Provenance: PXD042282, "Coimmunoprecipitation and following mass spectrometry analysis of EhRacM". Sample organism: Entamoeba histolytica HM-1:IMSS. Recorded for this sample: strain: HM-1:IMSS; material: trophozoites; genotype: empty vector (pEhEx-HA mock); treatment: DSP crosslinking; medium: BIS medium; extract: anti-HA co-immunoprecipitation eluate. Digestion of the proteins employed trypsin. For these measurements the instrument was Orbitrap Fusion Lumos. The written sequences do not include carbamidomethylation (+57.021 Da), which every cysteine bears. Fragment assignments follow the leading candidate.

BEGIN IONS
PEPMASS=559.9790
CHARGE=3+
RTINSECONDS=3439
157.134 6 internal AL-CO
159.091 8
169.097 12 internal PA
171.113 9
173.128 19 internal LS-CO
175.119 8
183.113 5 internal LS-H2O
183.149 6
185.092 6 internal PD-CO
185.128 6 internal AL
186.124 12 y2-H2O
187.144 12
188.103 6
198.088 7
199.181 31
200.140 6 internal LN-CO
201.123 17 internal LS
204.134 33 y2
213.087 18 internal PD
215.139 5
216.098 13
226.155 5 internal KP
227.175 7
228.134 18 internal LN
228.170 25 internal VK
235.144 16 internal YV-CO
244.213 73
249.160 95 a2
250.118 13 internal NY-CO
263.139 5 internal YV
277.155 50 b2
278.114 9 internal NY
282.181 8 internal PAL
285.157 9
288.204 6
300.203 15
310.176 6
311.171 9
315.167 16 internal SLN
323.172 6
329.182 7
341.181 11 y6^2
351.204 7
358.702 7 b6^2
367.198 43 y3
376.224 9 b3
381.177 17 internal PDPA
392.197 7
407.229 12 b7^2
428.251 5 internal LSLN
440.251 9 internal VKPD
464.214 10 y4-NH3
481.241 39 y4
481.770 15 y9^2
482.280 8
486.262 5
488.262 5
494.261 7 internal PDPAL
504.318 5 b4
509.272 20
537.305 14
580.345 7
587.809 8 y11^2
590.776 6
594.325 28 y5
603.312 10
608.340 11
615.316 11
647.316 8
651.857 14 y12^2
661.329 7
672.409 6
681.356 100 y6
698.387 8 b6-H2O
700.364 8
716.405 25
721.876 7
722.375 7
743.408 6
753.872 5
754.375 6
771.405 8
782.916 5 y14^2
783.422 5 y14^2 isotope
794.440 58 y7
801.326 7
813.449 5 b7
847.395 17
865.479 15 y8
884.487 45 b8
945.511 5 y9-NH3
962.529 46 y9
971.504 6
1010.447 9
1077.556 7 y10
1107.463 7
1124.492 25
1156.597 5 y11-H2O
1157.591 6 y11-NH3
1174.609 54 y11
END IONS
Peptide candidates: {"IYVKPDPALSLNYGK": "confident, 99%"}
Molecular formula: C79H124N18O22
Monoisotopic mass: 1676.9138 Da
Precursor error: +0.8 ppm
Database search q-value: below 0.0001
Protein: Aminopeptidase (EHI_008380, C4M0L4)
Protein positions: 16-30
Neutral mass: 1676.915 Da
Order taken from the database: G14-K15